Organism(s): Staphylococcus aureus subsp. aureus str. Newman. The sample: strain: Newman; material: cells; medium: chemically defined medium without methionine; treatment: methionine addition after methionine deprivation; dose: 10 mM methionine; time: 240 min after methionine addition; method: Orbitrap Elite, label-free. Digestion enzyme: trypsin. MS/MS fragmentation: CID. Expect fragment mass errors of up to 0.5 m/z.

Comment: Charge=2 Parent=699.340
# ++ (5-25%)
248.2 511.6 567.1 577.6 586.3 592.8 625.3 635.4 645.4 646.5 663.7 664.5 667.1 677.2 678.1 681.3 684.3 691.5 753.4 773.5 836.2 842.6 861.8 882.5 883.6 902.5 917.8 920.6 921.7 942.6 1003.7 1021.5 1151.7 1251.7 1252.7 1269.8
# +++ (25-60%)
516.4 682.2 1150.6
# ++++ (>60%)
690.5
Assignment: RMLDEAGFTETK
Probability: 99%
Other contenders: -
PTMs: none
Chemical formula: C59H96N16O21S
Monoisotopic mass: 1396.6657 Da
Matched intensity: 63%
Taxon: Staphylococcus aureus
Marked peaks:
248.2 y2
516.4 b4
625.3 y5
645.4 b5
690.5 prec-18^2
753.4 y7
773.5 b7
882.5 y8
883.6 y8 13C
902.5 b8-18
920.6 b8
921.7 b8 13C
1003.7 b9-18
1021.5 b9
1150.6 b10
1151.7 b10 13C
1251.7 b11
1252.7 b11 13C